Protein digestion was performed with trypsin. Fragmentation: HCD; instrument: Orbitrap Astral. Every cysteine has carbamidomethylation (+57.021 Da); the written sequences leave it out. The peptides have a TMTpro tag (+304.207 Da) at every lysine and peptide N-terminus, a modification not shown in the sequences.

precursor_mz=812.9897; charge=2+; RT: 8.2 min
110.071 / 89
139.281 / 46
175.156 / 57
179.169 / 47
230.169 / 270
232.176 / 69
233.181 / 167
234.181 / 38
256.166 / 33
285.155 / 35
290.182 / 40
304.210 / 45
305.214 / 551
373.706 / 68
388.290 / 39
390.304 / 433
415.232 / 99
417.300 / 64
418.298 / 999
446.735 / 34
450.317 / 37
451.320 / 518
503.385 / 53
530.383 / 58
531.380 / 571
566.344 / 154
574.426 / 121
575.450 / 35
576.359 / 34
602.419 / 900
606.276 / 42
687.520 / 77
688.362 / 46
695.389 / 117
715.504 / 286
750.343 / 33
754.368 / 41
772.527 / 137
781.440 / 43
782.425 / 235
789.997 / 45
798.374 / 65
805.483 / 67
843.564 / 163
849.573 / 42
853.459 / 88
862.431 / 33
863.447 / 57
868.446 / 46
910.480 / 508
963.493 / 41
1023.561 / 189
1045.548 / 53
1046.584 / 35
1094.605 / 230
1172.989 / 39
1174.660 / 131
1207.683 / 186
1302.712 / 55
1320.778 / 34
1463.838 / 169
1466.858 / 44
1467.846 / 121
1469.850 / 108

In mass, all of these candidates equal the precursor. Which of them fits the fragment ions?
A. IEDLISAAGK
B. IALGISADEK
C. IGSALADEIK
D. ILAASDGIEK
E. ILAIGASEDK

E.

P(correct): 0.99
Matched peaks: 451.320 -> y1+ +K, 566.344 -> y2+ +D, 695.389 -> y3+ +E, 782.425 -> y4+ +S, 853.459 -> y5+ +A, 910.480 -> y6+ +G, 1023.561 -> y7+ +I, 1094.605 -> y8+ +A, 1207.683 -> y9+ +L, 418.298 -> b1+ +I, 531.380 -> b2+ +L, 602.419 -> b3+ +A, 715.504 -> b4+ +I, 772.527 -> b5+ +G, 843.564 -> b6+ +A, 1174.660 -> b9+ +SED, 446.735 -> y6-H2O++, 390.304 -> a1+, 503.385 -> a2+, 574.426 -> a3+, 305.214 -> whole tag